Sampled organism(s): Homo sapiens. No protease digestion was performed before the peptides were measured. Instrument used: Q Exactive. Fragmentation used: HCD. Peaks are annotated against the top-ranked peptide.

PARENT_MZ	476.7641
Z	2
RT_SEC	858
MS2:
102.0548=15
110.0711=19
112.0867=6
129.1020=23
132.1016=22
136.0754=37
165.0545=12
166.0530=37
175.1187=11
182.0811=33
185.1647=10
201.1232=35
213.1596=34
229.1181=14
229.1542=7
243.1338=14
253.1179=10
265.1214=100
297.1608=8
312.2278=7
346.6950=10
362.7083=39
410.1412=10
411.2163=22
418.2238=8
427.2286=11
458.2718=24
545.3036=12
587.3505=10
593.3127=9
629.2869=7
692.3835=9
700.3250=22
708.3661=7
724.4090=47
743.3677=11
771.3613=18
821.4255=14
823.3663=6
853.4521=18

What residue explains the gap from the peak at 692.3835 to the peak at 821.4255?
The gap is 129.0420, which matches glutamate (E), residue mass 129.0426.

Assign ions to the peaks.
y1 = 132.1016, y5 = 587.3505, y6 = 724.4090, y6^2 = 362.7083, y7 = 853.4521, y7^2 = 427.2286, b2 = 229.1181, b6 = 692.3835, b6^2 = 346.6950, b7 = 821.4255, b7^2 = 411.2163, y2-H2O = 243.1338, y7-H2O^2 = 418.2238, a2 = 201.1232, E immonium = 102.0548, H immonium = 110.0711, R-NH3 immonium = 112.0867

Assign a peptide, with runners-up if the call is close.
VEHRVAEL
How sure: 95%
Could also be: n/a

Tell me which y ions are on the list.
y1, y5, y6 and y7.

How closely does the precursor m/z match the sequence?
The calculated value is m/z 476.7642, and the resulting error is -0.1 ppm.

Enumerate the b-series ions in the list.
b2, b6 and b7.